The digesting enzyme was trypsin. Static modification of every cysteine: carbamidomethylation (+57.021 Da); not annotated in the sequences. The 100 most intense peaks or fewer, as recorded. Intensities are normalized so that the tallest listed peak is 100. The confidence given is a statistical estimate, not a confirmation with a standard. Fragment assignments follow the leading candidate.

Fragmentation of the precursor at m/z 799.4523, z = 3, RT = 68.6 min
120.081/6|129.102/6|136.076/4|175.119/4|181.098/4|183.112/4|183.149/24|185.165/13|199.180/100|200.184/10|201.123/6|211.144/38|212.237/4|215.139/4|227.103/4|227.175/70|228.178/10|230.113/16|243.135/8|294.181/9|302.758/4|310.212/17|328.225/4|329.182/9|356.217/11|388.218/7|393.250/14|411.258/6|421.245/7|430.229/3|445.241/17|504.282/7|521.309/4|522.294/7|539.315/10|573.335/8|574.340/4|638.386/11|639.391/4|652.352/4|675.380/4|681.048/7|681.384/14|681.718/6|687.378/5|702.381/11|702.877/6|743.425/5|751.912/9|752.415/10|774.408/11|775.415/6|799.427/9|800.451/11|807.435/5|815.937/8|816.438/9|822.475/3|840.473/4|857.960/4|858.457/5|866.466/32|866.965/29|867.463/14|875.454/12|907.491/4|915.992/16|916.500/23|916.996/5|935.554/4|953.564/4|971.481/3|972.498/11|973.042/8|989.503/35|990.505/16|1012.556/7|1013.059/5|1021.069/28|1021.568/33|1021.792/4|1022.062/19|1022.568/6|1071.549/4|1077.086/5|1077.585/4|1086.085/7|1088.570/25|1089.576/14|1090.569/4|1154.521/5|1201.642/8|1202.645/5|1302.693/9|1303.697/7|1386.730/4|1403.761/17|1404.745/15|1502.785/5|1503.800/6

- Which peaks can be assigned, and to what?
  y4 (388.218) | y5 +G (445.241) | y6 +K (573.335) | y7 +N (687.378) | y8 +S (774.408) | y9 +T (875.454) | y10 +N (989.503) | y11 +V (1088.570) | y12 +L (1201.642) | y13 +T (1302.693) | y14 +T (1403.761) | y14^2+ (702.381) | y15^2+ +V (751.912) | y16^2+ +Q (815.937) | y17^2+ +T (866.466) | y18^2+ +V (915.992) | y20^2+ +PL (1021.069) | y20^3+ (681.048) | b2 +LL (227.175) | b3 +E (356.217) | y1-H2O (129.102) | y10-H2O (971.481) | y11-NH3 (1071.549) | y14-NH3 (1386.730) | y16-NH3^2+ (807.435) | y17-NH3^2+ (857.960) | y18-NH3^2+ (907.491) | y20-NH3^2+ (1012.556) | y21-NH3^2+ (1077.086) | a2 (199.180) | a3 (328.225) | internal-VT-H2O (183.112) | internal-PL-CO (183.149) | internal-VT (201.123) | internal-PL (211.144) | internal-TL (215.139) | internal-EP (227.103) | internal-TQ (230.113) | internal-LE (243.135) | internal-PLV (310.212) | internal-VTQ (329.182) | internal-PLVT (411.258) | internal-TQVT (430.229) | internal-PLVTQ (539.315) | internal-PLVTQV (638.386) | a2 M+1 (200.184) | b2 M+1 (228.178) | y6 M+1 (574.340) | internal-PLVTQV M+1 (639.391) | y20^3+ M+1 (681.384) | y20^3+ M+2 (681.718) | y14^2+ M+1 (702.877) | y15^2+ M+1 (752.415) | y8 M+1 (775.415) | y16^2+ M+1 (816.438) | y17-NH3^2+ M+1 (858.457) | y17^2+ M+1 (866.965) | y17^2+ M+2 (867.463) | y18^2+ M+1 (916.500) | y18^2+ M+2 (916.996) | y10 M+1 (990.505) | y20-NH3^2+ M+1 (1013.059) | y20^2+ M+1 (1021.568) | y20^2+ M+2 (1022.062) | y20^2+ M+3 (1022.568) | y21-NH3^2+ M+1 (1077.585) | y11 M+1 (1089.576) | y12 M+1 (1202.645) | y13 M+1 (1303.697)

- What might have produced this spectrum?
  LLEPLVTQVTTLVNTSNKGPSGK
Reliability: confident, 99%